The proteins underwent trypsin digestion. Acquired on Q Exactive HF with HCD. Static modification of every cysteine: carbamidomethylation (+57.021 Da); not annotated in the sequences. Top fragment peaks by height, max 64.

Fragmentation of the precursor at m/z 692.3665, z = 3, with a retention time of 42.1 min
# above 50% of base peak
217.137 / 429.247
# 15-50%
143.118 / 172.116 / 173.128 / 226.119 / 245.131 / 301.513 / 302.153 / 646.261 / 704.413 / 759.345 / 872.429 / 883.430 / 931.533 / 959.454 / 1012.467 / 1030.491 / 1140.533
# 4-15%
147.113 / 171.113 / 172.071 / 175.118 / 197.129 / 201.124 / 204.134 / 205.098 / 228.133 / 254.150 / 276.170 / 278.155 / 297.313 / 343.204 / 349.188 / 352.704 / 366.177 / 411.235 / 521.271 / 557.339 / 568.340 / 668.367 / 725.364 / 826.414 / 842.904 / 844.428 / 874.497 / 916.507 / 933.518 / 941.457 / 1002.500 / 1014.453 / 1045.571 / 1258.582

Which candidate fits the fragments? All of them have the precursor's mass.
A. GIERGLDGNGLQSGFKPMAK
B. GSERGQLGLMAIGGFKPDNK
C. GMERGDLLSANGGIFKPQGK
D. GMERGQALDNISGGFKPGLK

Result: C, GMERGDLLSANGGIFKPQGK.

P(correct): 0.99
Peaks accounted for:
mz,ion
147.113,y1
204.134,y2
228.133,GGI internal
352.704,y6 2+
411.235,y4-H2O
429.247,y4
557.339,y5
646.261,b6
704.413,y6
759.345,b7
844.428,a8
872.429,b8
931.533,y9
941.457,b9-H2O
959.454,b9
1002.500,a10
1030.491,b10
1045.571,y10
1258.582,b13
Probable second peptide in the scan: MIGAEGTGFATAMK (2+, m/z 692.84): b2 245.131, y2 278.155, b3 302.153, y3 349.188, y5 521.271, y7 725.364, y8 826.414, y9 883.430, y12 1140.533